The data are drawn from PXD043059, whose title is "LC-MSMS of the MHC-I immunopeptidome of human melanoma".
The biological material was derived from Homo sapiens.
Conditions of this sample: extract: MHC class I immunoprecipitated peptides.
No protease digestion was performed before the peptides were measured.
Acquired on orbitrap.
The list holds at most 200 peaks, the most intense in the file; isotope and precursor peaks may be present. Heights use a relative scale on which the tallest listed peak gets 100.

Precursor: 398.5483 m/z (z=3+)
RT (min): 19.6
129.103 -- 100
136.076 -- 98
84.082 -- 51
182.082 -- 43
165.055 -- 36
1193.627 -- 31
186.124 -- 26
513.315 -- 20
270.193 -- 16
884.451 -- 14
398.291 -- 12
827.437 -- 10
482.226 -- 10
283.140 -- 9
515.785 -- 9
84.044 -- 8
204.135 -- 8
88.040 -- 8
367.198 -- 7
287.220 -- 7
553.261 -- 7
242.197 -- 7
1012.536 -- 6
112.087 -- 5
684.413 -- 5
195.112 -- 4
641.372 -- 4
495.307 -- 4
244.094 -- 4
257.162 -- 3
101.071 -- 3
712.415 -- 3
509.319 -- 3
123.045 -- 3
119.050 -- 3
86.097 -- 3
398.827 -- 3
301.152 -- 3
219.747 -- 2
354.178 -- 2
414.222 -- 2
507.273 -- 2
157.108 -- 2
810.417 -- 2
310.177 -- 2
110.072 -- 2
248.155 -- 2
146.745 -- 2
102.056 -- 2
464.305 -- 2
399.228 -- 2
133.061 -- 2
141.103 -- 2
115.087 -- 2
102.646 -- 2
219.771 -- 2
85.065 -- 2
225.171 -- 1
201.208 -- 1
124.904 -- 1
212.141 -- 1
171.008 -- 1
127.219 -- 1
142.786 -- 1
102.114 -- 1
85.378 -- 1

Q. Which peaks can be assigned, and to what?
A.
| m/z | ion |
|---|---|
| 84.044 | Q-NH3 immonium |
| 84.082 | K-NH3 immonium |
| 86.097 | L/I immonium |
| 88.040 | D immonium |
| 101.071 | Q immonium |
| 112.087 | R-NH3 immonium |
| 136.076 | Y immonium |
| 182.082 | y1 |
| 186.124 | internal GK |
| 242.197 | a2 |
| 244.094 | internal DQ |
| 248.155 | b4-H2O 2+ |
| 257.162 | b4 2+ |
| 270.193 | b2 |
| 301.152 | internal DGK |
| 310.177 | y2 |
| 367.198 | y3 |
| 414.222 | b7 2+ |
| 482.226 | y4 |
| 495.307 | b4-H2O |
| 513.315 | b4 |
| 553.261 | y5 |
| 641.372 | b5 |
| 684.413 | a6 |
| 712.415 | b6 |
| 810.417 | b7-NH3 |
| 827.437 | b7 |
| 884.451 | b8 |
| 1193.627 | p |

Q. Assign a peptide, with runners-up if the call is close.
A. RLKDQADGKY
Certainty: very strong, 99%
Other contenders: none

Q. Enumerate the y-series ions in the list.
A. y1, y2, y3, y4 and y5.